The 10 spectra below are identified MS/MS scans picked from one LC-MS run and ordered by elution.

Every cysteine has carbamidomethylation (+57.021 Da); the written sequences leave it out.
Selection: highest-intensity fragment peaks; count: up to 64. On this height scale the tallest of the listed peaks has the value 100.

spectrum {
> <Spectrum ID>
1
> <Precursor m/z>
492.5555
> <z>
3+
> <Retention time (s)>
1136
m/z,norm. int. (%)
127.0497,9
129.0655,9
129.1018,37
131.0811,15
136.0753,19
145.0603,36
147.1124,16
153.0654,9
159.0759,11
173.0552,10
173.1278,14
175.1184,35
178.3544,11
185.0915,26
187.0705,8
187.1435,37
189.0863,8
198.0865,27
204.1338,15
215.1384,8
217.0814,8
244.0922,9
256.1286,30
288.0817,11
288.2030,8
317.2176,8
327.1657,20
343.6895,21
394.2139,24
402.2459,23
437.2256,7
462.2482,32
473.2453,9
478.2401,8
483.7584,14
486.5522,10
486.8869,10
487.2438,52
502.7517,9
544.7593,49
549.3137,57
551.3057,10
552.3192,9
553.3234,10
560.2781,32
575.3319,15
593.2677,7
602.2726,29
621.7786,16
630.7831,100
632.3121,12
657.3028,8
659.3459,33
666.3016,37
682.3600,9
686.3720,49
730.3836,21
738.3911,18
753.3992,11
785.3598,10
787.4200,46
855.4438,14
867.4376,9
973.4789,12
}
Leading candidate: GSAGDDGETHFNLR, 99%
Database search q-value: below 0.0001; Neutral mass: 1474.645 Da
Annotation: y11^2 = 630.7831, y4 = 549.3137, y8^2 = 487.2438, y5 = 686.3720, y9^2 = 544.7593, y6 = 787.4200, y12^2 = 666.3016, b2 = 145.0603, y1 = 175.1184, y10^2 = 602.2726, b3-H2O = 198.0865, y6^2 = 394.2139, y3 = 402.2459, y5^2 = 343.6895, y11-H2O^2 = 621.7786, internal SA-CO = 131.0811, y8 = 973.4789, internal SA = 159.0759, internal GDD = 288.0817, internal GD = 173.0552, precursor-H2O^3 isotope = 486.8869, precursor-H2O^3 = 486.5522, b2-H2O = 127.0497, internal AG = 129.0655, internal AGD = 244.0922, y2 = 288.2030, y12-H2O^2 = 657.3028, internal GE = 187.0705, y8-H2O^2 = 478.2401, y10-H2O^2 = 593.2677
Further peaks fit a co-eluting peptide: TLKEHEYIGMVR [z=3] - b2 = 215.1384, y4 = 462.2482, y5 = 575.3319, y6 = 738.3911, y7 = 867.4376

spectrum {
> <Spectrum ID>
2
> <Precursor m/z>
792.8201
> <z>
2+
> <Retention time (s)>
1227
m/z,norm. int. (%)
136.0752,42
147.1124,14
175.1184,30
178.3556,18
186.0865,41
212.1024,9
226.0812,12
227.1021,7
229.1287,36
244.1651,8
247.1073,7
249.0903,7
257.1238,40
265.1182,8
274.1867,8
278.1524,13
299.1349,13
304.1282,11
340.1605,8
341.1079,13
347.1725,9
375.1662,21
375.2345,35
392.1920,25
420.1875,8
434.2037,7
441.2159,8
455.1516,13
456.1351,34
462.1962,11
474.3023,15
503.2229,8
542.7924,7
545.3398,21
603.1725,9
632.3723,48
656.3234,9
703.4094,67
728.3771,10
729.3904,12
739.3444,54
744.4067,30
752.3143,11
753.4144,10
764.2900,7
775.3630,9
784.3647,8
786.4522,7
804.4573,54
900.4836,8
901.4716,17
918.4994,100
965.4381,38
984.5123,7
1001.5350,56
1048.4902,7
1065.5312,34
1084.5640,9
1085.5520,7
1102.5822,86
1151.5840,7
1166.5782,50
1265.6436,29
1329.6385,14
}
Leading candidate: QNDDM[+15.9949]PEPSNYMK, 90%
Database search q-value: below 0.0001; Source protein: MLP-like protein 328 (MLP328, Q9ZVF3); Organism: Arabidopsis thaliana; Neutral mass: 1583.626 Da
Annotation: y6 = 739.3444, imm. Y = 136.0752, y8 = 965.4381, b4-NH3 = 456.1351, y1 = 147.1124, b3-NH3 = 341.1079, y2 = 278.1524, b4-H2O = 455.1516, b2-NH3 = 226.0812, b5-NH3 = 603.1725, y3 = 441.2159
Further peaks fit a co-eluting peptide: AGGAYTM[+15.9949]NTASAVTVR [z=2] - y1 = 175.1184, b3 = 186.0865, b4 = 257.1238, y2 = 274.1867, y3 = 375.2345, b5 = 420.1875, y4 = 474.3023, y5 = 545.3398, y6 = 632.3723, y7 = 703.4094, y8 = 804.4573, y9 = 918.4994, y10 = 1065.5312, y11 = 1166.5782, y12 = 1329.6385

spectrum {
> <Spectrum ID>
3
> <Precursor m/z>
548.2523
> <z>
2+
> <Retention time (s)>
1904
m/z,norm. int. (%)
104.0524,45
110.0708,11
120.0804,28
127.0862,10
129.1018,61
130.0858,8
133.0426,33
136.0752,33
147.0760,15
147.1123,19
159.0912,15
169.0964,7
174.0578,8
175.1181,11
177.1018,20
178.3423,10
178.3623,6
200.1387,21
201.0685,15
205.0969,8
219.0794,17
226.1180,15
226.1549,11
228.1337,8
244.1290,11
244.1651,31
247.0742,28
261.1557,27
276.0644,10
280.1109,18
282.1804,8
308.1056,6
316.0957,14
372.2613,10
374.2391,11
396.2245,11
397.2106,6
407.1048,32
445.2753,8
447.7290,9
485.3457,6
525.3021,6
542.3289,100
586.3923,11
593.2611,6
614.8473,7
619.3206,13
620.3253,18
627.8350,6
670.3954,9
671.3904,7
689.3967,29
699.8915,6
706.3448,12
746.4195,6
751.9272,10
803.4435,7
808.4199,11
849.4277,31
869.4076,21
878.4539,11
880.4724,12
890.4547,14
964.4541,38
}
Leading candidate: MDCFPALNK, 99%
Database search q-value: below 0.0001; Source protein: Protein transport protein SEC13 homolog A (SEC13A, Q9SRI1); Organism: Arabidopsis thaliana; Neutral mass: 1094.490 Da
Annotation: y5 = 542.3289, y1-H2O = 129.1018, imm. M = 104.0524, y8 = 964.4541, imm. C(cam) = 133.0426, b3 = 407.1048, y7 = 849.4277, y6 = 689.3967, imm. F = 120.0804, b2 = 247.0742, y2 = 261.1557, internal LN-CO = 200.1387, y1 = 147.1123, internal CF-CO = 280.1109, a2 = 219.0794, internal PALN = 396.2245, y3 = 374.2391, y2-NH3 = 244.1290, internal DC = 276.0644, internal LN = 228.1337, internal PAL = 282.1804, y1-NH3 = 130.0858, y4 = 445.2753, internal PA = 169.0964, y5-NH3 = 525.3021, internal CF = 308.1056

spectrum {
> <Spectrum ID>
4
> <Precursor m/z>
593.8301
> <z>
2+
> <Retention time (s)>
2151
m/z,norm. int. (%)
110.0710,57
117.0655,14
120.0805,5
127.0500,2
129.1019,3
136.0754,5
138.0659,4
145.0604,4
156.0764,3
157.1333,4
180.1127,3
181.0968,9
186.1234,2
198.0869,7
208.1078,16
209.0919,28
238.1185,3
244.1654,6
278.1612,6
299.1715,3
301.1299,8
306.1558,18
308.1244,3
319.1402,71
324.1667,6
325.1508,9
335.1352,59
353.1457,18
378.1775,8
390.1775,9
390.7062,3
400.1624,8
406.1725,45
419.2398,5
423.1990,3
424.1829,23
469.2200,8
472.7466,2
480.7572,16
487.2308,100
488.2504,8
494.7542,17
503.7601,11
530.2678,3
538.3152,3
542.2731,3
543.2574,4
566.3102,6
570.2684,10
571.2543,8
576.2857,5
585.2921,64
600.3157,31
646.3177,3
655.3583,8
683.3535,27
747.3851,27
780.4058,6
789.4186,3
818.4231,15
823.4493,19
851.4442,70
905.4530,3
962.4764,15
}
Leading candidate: ALNVAMETIPK, 90%
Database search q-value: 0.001; Neutral mass: 1185.646 Da
Annotation: b6 = 600.3157, y2 = 244.1654, a2 = 157.1333, b3 = 299.1715, y7 = 789.4186, y1-H2O = 129.1019
Further peaks fit a co-eluting peptide: QPGSAFLPAHY [z=2] - y2 = 319.1402, y3 = 390.1775, y4 = 487.2308, y6 = 747.3851, y7 = 818.4231, y8 = 905.4530, y9 = 962.4764

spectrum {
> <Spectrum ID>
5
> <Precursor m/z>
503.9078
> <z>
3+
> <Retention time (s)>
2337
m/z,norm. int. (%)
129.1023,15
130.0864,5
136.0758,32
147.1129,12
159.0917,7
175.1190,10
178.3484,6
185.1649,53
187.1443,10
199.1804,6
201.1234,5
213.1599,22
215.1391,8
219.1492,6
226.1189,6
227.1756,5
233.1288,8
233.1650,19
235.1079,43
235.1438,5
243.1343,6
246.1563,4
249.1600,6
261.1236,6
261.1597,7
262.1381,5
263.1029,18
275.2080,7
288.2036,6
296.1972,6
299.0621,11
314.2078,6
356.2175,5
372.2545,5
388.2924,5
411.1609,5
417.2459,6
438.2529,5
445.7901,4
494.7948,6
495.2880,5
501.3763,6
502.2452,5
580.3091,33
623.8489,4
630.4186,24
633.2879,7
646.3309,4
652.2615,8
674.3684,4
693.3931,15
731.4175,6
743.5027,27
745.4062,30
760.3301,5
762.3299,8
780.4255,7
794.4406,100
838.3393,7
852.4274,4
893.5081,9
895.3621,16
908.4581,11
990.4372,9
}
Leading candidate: YGSVIDIEMSMHK, 90%
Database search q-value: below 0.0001; Neutral mass: 1508.702 Da
Annotation: imm. Y = 136.0758, y1-H2O = 129.1023, y1 = 147.1129, y8 = 990.4372, y6 = 762.3299, y5 = 633.2879, y1-NH3 = 130.0864, y4 = 502.2452
Further peaks fit a co-eluting peptide: LVTLYLER [z=2] - y1 = 175.1190, b2 = 213.1599, b3 = 314.2078, y3 = 417.2459, y4 = 580.3091, y5 = 693.3931, y6 = 794.4406, y7 = 893.5081

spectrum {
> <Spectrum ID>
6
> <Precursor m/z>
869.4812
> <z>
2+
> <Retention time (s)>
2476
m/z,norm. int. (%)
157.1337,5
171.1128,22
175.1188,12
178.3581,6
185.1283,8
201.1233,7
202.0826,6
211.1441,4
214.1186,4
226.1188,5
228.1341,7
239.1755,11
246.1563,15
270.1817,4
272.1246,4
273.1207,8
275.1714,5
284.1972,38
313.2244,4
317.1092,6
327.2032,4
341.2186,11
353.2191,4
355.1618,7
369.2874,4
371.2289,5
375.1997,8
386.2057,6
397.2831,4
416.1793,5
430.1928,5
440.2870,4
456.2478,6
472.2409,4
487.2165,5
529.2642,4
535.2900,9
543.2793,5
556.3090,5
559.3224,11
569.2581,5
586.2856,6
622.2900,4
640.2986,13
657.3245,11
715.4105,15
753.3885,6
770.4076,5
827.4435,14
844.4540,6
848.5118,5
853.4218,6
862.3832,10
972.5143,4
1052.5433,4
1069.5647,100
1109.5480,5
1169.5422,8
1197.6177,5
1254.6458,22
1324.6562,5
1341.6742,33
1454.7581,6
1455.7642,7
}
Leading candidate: VALLSGQPQEGVAIEAR, 99%
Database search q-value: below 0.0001; Neutral mass: 1736.948 Da
Annotation: y10 = 1069.5647, b3 = 284.1972, y13 = 1341.6742, b2 = 171.1128, y12 = 1254.6458, y7 = 715.4105, y2 = 246.1563, y1 = 175.1188, internal GVAI = 341.2186, y5 = 559.3224, y10^2 = 535.2900, internal SGQ = 273.1207, y3 = 375.1997, internal AL = 185.1283, internal GVA = 228.1341, y14 isotope = 1455.7642, internal PQE = 355.1618, internal LS = 201.1233, y8 = 844.4540, y14 = 1454.7581, internal LSGQ = 386.2057, internal QP = 226.1188, internal LLSG = 371.2289, y11 = 1197.6177, y13-NH3 = 1324.6562, internal AL-CO = 157.1337, a4 = 369.2874, y9 = 972.5143, y10-NH3 = 1052.5433, b4 = 397.2831

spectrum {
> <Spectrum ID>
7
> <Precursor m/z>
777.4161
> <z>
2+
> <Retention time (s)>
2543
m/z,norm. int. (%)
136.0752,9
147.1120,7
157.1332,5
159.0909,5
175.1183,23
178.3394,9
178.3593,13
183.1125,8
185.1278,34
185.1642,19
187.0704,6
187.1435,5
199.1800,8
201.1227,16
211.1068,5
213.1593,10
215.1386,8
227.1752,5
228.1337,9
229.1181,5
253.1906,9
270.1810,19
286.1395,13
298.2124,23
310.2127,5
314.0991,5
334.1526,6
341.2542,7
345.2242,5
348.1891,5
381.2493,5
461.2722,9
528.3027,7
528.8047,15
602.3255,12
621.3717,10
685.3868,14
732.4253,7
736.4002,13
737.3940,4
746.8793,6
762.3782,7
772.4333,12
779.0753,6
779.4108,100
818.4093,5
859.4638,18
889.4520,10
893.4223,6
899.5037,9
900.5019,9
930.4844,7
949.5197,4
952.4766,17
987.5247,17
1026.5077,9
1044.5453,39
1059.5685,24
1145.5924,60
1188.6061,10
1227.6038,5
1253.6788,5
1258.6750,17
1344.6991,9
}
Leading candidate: GEVVDRPPVWLMR, 90%
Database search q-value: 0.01; Neutral mass: 1552.818 Da
Annotation: y1 = 175.1183, b3 = 286.1395, b2 = 187.0704, imm. W = 159.0909, b9 = 949.5197

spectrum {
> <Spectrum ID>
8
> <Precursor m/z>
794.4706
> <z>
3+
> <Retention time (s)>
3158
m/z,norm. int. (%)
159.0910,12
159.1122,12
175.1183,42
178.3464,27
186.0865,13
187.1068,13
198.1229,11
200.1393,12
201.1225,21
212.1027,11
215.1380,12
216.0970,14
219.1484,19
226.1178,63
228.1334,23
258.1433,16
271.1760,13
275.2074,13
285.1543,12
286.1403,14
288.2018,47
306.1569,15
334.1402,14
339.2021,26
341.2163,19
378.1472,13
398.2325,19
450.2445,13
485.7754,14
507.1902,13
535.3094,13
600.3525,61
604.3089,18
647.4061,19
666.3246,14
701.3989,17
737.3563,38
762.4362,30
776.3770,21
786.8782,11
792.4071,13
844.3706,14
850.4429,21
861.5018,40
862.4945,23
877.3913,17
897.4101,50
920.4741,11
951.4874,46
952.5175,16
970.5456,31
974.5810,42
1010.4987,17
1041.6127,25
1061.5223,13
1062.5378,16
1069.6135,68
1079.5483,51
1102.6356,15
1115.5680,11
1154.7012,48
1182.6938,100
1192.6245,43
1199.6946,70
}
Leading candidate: VFANLRPATVLPQLVDASTLKK, 90%
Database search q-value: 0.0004; Neutral mass: 2380.390 Da
Annotation: b11 = 1182.6938, y11 = 1199.6946, b10 = 1069.6135, y11^2 = 600.3525, a11 = 1154.7012, y9 = 974.5810, y8 = 861.5018, b9 = 970.5456, y7 = 762.4362, internal LPQ = 339.2021, a10 = 1041.6127, a2 = 219.1484, internal QLV = 341.2163, y6 = 647.4061, b6 = 701.3989, y10 = 1102.6356, b9^2 = 485.7754, internal VDA = 286.1403, b10^2 = 535.3094, y2 = 275.2074
Further peaks fit a co-eluting peptide: LGVQLQTIATDFQR [z=2] - y1 = 175.1183, y3 = 450.2445, y6 = 737.3563, y7 = 850.4429, y8 = 951.4874, y9 = 1079.5483, y10 = 1192.6245

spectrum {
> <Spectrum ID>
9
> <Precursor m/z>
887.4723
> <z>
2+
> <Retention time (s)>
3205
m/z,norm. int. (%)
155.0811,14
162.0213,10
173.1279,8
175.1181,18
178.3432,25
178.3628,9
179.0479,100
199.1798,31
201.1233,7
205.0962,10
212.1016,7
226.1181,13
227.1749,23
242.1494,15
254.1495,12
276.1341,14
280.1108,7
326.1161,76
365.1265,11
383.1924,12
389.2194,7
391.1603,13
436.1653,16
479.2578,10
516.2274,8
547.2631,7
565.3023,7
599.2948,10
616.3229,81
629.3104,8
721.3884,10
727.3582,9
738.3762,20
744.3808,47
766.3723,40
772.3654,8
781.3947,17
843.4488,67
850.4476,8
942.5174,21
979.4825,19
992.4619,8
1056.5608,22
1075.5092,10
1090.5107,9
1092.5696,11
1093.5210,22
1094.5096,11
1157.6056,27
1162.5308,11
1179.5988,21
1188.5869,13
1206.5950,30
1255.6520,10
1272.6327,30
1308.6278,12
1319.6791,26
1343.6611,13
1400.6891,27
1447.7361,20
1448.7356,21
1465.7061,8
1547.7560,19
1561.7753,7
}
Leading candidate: VLPGVESIEEGVQVYR, 90%
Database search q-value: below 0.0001; Neutral mass: 1772.930 Da
Annotation: b13-H2O = 1319.6791, y10 = 1179.5988, y8 = 979.4825, y1 = 175.1181, y14^2 = 781.3947, y11 = 1308.6278, y9 = 1092.5696, y6 = 721.3884, y7 = 850.4476, y4 = 565.3023, y14 = 1561.7753

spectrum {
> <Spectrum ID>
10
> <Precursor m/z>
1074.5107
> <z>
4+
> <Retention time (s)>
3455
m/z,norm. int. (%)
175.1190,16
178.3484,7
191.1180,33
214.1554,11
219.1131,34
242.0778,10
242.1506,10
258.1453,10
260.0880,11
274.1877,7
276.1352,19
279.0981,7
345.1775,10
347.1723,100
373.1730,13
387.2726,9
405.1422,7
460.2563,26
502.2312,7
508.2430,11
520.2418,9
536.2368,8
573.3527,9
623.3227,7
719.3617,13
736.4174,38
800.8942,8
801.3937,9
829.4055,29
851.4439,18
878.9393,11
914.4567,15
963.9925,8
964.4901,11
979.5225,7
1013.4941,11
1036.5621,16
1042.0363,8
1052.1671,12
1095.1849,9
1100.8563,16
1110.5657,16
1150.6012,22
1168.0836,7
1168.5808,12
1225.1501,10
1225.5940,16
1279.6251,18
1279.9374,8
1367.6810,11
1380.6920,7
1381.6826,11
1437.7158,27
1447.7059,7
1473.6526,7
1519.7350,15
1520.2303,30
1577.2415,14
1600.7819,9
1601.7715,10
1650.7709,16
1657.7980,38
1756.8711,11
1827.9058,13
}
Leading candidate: AFQLYDSGIFDGSCGTQLDHGVVAVGYGTENGKDYWIVR, 99%
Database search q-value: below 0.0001; Neutral mass: 4294.014 Da
Annotation: b3 = 347.1723, y14 = 1657.7980, y5 = 736.4174, b2 = 219.1131, a2 = 191.1180, y28^2 isotope = 1520.2303, y14^2 = 829.4055, y12 = 1437.7158, b4 = 460.2563, y9 = 1150.6012, internal FQ = 276.1352, y6 = 851.4439, y30^2 = 1650.7709, y20^2 = 1110.5657, y1 = 175.1190, y30^3 = 1100.8563, y8 = 1036.5621, y28^2 = 1519.7350, y16^2 = 914.4567, y29^2 = 1577.2415, y12^2 = 719.3617, internal DSGI = 373.1730, y16 = 1827.9058, y21^2 isotope = 1168.5808, y17^2 isotope = 964.4901, internal QL-CO = 214.1554, y25^2 = 1367.6810, y28^3 = 1013.4941, internal DSG = 260.0880, y15 = 1756.8711, y15^2 = 878.9393, internal DSG-H2O = 242.0778, internal QL = 242.1506, y13 isotope = 1601.7715, internal SGI = 258.1453, y13^2 isotope = 801.3937, internal QLYD = 520.2418, y4 = 573.3527, y13 = 1600.7819, y3 = 387.2726, y17^2 = 963.9925, y19^2 = 1042.0363, y13^2 = 800.8942, internal YD = 279.0981, y11 = 1380.6920, y2 = 274.1877, y26^2 = 1447.7059, b5 = 623.3227, y21^2 = 1168.0836

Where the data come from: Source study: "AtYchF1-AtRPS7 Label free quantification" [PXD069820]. This one is from Arabidopsis thaliana. The protein sample was treated with trypsin for digestion. Which instrument and fragmentation? Orbitrap Fusion Lumos and HCD.